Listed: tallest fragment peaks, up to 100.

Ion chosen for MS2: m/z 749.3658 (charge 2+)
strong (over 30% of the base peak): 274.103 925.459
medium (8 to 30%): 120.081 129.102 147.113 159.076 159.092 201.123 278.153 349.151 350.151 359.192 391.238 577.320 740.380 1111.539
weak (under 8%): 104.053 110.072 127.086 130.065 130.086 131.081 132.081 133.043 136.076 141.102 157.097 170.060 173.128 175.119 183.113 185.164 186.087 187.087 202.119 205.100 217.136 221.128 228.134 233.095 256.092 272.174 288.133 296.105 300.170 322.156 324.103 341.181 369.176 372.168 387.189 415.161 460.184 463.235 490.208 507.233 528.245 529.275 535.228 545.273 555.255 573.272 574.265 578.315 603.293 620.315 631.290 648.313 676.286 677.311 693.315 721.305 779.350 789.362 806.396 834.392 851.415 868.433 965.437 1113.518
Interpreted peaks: {"y1+": 147.113, "y2+": 278.153, "y3+": 391.238, "y4+": 577.320, "y5+": 740.380, "y6+": 868.433, "y7+": 925.459, "y7++": 463.235, "y8+": 1111.539, "b2+": 159.076, "b3+": 274.103, "b4+": 387.189, "b5+": 573.272, "y1-H2O+": 129.102, "y1-NH3+": 130.086, "y6-NH3+": 851.415, "b3-H2O+": 256.092, "b4-H2O+": 369.176, "b5-H2O+": 555.255, "a2+": 131.081, "a4+": 359.192, "a5+": 545.273, "GQ internal": 186.087, "IW-CO internal": 272.174, "IW internal": 300.170, "YW-CO internal": 322.156, "GQY internal": 349.151, "YW internal": 350.151, "WGQ internal": 372.168, "WGQY internal": 535.228, "Imm-M": 104.053, "Imm-Y": 136.076, "Imm-W": 159.092}
Peptide matches:
* TGDIWGQYWLMK - 0.99
Explained intensity: 73%
Cleavages seen: 10 of 11
Protein match: Asl1-like glycosyl hydrolase catalytic domain-containing protein (DPMN_048443, A0A9D4DA12)
Position in protein: 191-202
Species: Dreissena polymorpha
Order not shown by the fragments: T1-G2

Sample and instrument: Sample from Dreissena polymorpha. Proteins were proteolysed with trypsin. Instrument used: Q Exactive HF.